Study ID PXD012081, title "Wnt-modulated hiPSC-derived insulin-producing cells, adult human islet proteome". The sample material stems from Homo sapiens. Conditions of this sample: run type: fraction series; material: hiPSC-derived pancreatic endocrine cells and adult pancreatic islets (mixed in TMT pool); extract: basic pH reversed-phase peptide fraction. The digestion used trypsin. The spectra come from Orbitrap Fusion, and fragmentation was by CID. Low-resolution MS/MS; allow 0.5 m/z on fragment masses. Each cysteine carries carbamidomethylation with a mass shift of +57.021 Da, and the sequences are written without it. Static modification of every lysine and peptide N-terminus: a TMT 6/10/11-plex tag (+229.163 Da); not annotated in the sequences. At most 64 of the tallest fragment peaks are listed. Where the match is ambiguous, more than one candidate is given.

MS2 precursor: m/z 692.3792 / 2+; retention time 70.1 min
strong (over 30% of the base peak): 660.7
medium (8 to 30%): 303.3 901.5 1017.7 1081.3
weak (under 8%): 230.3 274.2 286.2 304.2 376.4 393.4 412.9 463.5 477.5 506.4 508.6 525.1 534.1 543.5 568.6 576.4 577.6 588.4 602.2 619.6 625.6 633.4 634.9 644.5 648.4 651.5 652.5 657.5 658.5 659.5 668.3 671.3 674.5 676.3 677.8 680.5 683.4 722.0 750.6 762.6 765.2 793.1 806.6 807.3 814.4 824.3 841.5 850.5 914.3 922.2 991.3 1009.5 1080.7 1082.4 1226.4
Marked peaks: {"303.3": "y2", "619.6": "b3", "683.4": "parent-H2O++"}
Proposed peptide: YLLM[+15.9949]SIDQR
Conf.: 0.90
Not ruled out: none close
Modified residues: oxidation on M4 | Chemical formula: C58[13C]4H103N14[15N]O18S | Calculated mass: 1382.7431 Da | Precursor mass error: +0.6 ppm | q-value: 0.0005 | From protein: Small ribosomal subunit protein uS15m (MRPS15, P82914) | Position in protein: 155-163 | Measured neutral mass: 1382.744 Da | Order not fixed by the main ion series: Y1-L3, M4-D7, Q8-R9